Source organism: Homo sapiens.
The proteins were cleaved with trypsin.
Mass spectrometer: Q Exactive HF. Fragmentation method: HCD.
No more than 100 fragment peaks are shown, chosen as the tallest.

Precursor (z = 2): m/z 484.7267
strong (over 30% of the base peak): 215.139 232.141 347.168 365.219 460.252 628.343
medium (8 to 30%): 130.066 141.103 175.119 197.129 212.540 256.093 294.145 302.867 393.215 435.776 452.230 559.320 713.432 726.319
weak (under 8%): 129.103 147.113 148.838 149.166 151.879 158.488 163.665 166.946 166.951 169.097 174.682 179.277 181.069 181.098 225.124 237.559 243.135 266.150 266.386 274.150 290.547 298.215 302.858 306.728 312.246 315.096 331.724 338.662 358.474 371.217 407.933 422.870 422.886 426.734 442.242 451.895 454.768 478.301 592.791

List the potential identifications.
1) ELS(+79.97)VIDGR (confident, 99%)

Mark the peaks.
y1 +R (175.119), y2 +G (232.141), y3 +D (347.168), y4 +I (460.252), y5 +V (559.320), y6 +S(+79.97) (726.319), b2 +EL (243.135), y4-H2O (442.242), y6-H3PO4 (628.343), y7-H3PO4²⁺ (371.217), b2-H2O (225.124), a2 (215.139)